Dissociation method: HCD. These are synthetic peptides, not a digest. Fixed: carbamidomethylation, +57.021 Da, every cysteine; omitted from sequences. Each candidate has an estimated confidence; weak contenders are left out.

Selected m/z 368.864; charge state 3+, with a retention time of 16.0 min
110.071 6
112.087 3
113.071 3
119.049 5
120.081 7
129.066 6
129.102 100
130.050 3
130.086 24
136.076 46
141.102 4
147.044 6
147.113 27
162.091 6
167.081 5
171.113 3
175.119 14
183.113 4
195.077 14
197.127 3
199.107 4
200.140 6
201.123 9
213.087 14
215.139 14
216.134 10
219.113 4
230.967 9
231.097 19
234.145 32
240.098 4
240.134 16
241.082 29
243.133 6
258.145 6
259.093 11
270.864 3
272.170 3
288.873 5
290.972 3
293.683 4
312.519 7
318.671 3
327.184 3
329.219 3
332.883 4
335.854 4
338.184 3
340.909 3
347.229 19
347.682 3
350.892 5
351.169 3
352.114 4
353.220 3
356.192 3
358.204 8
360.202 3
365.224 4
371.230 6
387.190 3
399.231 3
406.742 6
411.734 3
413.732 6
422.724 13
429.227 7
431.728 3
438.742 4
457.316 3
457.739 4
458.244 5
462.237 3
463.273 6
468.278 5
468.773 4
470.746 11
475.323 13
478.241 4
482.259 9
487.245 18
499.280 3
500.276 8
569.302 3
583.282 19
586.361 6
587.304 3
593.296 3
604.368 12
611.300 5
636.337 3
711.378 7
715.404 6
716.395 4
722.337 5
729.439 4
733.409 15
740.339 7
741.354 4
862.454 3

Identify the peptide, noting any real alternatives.
IEEEEKLSK [99%]

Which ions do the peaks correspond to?
147.113: y1; 234.145: y2; 347.229: y3; 475.323: y4; 604.368: y5; 733.409: y6; 862.454: y7; 431.728: y7 2+; 243.133: b2; 129.102: y1-H2O; 130.086: y1-NH3; 216.134: y2-H2O; 329.219: y3-H2O; 457.316: y4-H2O; 586.361: y5-H2O; 293.683: y5-H2O 2+; 715.404: y6-H2O; 358.204: y6-H2O 2+; 422.724: y7-H2O 2+; 487.245: y8-H2O 2+; 740.339: b6-H2O; 215.139: a2; 353.220: int. EKL-H2O; 371.230: int. EKL; 387.190: int. EEK; 500.276: int. EEKL

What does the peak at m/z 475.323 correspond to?
The ion observed at m/z 475.323 is y4. It represents the last 4 residues (KLSK), charge 1+.

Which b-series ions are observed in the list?
b2.

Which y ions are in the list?
y1, y2, y3, y4, y5, y6 and y7.